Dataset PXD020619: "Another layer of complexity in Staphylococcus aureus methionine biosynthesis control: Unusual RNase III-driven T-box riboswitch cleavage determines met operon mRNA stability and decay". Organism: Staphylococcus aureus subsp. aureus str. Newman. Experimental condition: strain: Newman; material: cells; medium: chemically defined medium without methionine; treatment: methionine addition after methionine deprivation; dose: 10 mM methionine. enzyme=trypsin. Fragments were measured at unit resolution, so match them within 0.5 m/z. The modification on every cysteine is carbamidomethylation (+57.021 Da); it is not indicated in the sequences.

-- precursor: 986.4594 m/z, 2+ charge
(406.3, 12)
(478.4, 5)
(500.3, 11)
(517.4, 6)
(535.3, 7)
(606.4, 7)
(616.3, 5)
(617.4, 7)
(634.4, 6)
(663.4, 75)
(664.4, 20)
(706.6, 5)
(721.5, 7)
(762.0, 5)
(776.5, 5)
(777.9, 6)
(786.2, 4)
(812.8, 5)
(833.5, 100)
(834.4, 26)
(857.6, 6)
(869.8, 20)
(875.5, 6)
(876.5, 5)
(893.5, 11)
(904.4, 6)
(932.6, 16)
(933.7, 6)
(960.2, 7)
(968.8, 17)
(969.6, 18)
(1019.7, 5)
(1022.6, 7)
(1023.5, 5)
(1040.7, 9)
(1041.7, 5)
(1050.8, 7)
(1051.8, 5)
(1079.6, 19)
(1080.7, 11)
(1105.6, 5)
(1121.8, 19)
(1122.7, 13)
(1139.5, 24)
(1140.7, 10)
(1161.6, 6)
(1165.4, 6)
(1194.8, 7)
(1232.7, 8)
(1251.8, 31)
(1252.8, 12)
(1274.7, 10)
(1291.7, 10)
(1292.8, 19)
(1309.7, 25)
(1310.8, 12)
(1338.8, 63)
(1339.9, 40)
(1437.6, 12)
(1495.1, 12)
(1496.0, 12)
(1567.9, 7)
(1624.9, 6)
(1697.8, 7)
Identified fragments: {"406.3": "y3", "663.4": "y6", "776.5": "y7", "833.5": "y8", "932.6": "y9", "1079.6": "y10", "1194.8": "y11", "1251.8": "y12", "1338.8": "y13", "1495.1": "y15", "869.8": "y17^2+", "478.4": "b4", "634.4": "b6", "721.5": "b7", "893.5": "b9", "1040.7": "b10", "1139.5": "b11", "1309.7": "b13", "1697.8": "b17", "616.3": "b6-H2O", "617.4": "b6-NH3", "875.5": "b9-H2O", "1022.6": "b10-H2O", "1121.8": "b11-H2O", "1291.7": "b13-H2O", "1292.8": "b13-NH3", "1437.6": "b15 or y14", "664.4": "y6 M+1", "834.4": "y8 M+1", "933.7": "y9 M+1", "1041.7": "b10 M+1", "1080.7": "y10 M+1", "1122.7": "b11-H2O M+1", "1140.7": "b11 M+1", "1252.8": "y12 M+1", "1310.8": "b13 M+1", "1339.9": "y13 M+1", "1496.0": "y15 M+1"}
Assignment: SFNEGVSGDFVGIGAEMQK
How sure: 0.99
Formula: C85H130N22O30S
Calculated mass: 1970.9044 Da
Matched intensity: 79%
Observed mass: 1970.904 Da